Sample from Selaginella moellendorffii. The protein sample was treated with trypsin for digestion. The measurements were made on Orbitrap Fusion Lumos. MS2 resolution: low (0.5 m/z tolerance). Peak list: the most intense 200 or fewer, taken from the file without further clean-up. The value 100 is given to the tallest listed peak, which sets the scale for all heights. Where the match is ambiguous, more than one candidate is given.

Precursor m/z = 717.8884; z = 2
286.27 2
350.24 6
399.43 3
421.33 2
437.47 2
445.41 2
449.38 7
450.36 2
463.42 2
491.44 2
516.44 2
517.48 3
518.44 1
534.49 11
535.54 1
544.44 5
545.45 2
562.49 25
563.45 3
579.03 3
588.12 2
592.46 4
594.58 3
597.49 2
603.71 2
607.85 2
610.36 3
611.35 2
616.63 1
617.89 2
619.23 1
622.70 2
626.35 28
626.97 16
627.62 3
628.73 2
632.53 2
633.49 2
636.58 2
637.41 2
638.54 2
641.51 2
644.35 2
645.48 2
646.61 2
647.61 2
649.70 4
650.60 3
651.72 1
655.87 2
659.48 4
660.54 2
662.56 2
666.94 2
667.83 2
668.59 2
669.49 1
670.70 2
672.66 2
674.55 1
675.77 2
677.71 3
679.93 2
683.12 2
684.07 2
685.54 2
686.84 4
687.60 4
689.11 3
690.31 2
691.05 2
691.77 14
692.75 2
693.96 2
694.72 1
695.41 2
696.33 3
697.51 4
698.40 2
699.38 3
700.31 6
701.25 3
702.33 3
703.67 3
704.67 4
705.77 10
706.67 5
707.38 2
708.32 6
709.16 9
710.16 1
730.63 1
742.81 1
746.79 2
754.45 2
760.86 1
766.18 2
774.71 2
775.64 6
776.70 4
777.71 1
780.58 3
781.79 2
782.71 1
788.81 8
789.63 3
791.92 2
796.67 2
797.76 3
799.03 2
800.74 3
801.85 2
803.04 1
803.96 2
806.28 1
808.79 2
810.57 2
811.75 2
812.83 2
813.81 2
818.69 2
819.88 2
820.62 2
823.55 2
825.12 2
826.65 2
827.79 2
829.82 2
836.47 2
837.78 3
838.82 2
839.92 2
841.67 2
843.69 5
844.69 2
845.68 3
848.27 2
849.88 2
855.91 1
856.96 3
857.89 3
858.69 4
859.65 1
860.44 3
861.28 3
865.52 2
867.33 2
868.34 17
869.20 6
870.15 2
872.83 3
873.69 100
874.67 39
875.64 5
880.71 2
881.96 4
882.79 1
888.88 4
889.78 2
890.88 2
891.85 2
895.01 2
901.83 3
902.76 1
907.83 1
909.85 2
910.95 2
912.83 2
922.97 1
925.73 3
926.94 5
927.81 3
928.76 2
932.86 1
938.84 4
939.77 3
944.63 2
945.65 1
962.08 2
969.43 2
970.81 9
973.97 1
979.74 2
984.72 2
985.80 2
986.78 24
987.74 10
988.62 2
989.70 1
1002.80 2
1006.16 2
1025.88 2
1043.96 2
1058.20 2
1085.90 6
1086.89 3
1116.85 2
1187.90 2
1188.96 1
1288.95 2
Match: YGEVLPALTNMVK (secure)
Modified residues: none
Error: +2.4 ppm
Bonds covered: 7 of 12
Neutral mass: 1433.762 Da
Ions assigned: 592.46 is y5, 705.77 is y6 +L, 873.69 is y8 +PA, 986.78 is y9 +L, 1085.90 is y10 +V, 350.24 is b3 +YGE, 449.38 is b4 +V, 562.49 is b5 +L, 659.48 is b6 +P, 843.69 is b8 +AL, 944.63 is b9 +T, 544.44 is b5-18, 641.51 is b6-18, 534.49 is a5, 709.16 is precursor-18^2, 450.36 is b4 13C, 545.45 is b5-18 13C, 563.45 is b5 13C, 706.67 is y6 13C, 844.69 is b8 13C, 874.67 is y8 13C, 945.65 is b9 13C, 987.74 is y9 13C, 1086.89 is y10 13C